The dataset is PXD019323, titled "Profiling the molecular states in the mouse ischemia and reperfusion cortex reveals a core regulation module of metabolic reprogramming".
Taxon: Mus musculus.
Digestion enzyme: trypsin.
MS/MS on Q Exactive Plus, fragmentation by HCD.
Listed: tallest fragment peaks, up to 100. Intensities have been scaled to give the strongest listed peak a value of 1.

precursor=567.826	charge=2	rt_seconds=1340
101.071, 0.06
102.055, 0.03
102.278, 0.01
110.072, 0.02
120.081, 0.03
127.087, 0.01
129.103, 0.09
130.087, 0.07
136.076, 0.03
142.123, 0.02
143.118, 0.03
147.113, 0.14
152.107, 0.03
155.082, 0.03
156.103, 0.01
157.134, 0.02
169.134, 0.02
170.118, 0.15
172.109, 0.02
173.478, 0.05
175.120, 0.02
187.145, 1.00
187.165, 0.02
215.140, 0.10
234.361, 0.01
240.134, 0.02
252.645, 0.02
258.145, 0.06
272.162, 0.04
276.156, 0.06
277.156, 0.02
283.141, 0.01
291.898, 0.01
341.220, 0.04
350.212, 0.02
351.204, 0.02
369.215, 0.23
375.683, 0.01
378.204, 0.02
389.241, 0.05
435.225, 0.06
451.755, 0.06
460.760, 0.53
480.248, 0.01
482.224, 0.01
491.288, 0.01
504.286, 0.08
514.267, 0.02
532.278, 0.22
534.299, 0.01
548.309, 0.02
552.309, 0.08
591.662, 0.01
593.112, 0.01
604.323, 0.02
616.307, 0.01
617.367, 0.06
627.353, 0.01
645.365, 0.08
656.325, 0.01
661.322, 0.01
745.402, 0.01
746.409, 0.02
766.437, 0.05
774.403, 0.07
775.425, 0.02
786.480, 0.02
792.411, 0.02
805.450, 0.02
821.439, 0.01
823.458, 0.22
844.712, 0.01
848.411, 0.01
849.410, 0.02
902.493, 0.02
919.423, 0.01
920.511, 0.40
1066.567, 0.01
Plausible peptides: {"TLPGK[hydroxyisobutyryl]YLEK": "90%"}
PTMs: hydroxyisobutyrylation on K5 | Share of listed intensity explained: 79% | Cleavages seen: 7 of 8 | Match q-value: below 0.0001 | Residues whose order the peaks leave open: T1-L2
Peak identities: 147.11 (y1); 276.16 (y2); 389.24 (y3); 552.31 (y4); 766.44 (y5); 823.46 (y6); 920.51 (y7); 460.76 (y7^2+); 215.14 (b2); 369.22 (b4); 746.41 (b6); 129.10 (y1-18); 130.09 (y1-17); 258.15 (y2-18); 534.30 (y4-18); 805.45 (y6-18); 902.49 (y7-18); 451.76 (y7-18^2+); 351.20 (b4-18); 187.15 (a2); 341.22 (a4); 127.09 (internal-PG-28); 155.08 (internal-PG); 272.16 (internal-GK[hydroxyisobutyryl]); 277.16 (internal-YL); 378.20 (internal-K[hydroxyisobutyryl]Y); 435.23 (internal-GK[hydroxyisobutyryl]Y); 491.29 (internal-K[hydroxyisobutyryl]YL); 532.28 (internal-PGK[hydroxyisobutyryl]Y); 548.31 (internal-GK[hydroxyisobutyryl]YL); 645.37 (internal-PGK[hydroxyisobutyryl]YL); 774.40 (internal-PGK[hydroxyisobutyryl]YLE); 102.06 (immonium E); 136.08 (immonium Y)